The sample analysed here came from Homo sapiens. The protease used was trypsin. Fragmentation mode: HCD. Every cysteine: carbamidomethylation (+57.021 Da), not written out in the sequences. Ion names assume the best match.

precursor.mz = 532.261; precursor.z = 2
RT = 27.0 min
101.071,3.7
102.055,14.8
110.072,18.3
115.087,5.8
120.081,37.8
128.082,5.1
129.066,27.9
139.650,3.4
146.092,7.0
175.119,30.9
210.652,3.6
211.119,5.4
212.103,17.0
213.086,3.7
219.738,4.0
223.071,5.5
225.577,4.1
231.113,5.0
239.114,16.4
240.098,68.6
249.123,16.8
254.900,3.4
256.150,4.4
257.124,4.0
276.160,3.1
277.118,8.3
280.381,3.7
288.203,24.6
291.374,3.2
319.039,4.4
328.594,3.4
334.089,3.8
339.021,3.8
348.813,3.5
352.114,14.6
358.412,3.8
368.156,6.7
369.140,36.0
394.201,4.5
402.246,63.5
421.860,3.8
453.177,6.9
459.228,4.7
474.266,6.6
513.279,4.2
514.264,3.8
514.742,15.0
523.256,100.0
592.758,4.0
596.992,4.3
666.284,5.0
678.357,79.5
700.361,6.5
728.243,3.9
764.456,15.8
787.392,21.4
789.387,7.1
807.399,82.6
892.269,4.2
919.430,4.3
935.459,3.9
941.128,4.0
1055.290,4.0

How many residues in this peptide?
It has 8 residues.

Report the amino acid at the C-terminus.
Arginine, written R.

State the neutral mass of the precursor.
1062.507 Da. Working: subtract the proton mass 1.00728 from the m/z, then multiply by 2.

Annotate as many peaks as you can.
175.119 [y1 +R], 288.203 [y2 +I], 402.246 [y3 +N], 678.357 [y5 +FE], 807.399 [y6 +E], 935.459 [y7 +Q], 257.124 [b2 +QQ], 513.279 [y4-H2O], 514.264 [y4-NH3], 789.387 [y6-H2O], 459.228 [y7-H2O^2], 239.114 [b2-H2O], 240.098 [b2-NH3], 368.156 [b3-H2O], 369.140 [b3-NH3], 101.071 [a1], 523.256 [prec-H2O^2], 249.123 [int EF-CO], 277.118 [int EF], 102.055 [Imm-E], 120.081 [Imm-F]

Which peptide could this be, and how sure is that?
QQEFENIR
Match confidence: 99%

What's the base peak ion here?
At m/z 523.256 the ion is prec-H2O^2, which denotes the whole peptide after loss of water.

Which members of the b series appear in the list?
b2.

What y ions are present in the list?
y1, y2, y3, y5, y6 and y7.

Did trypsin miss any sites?
Missed cleavages: none.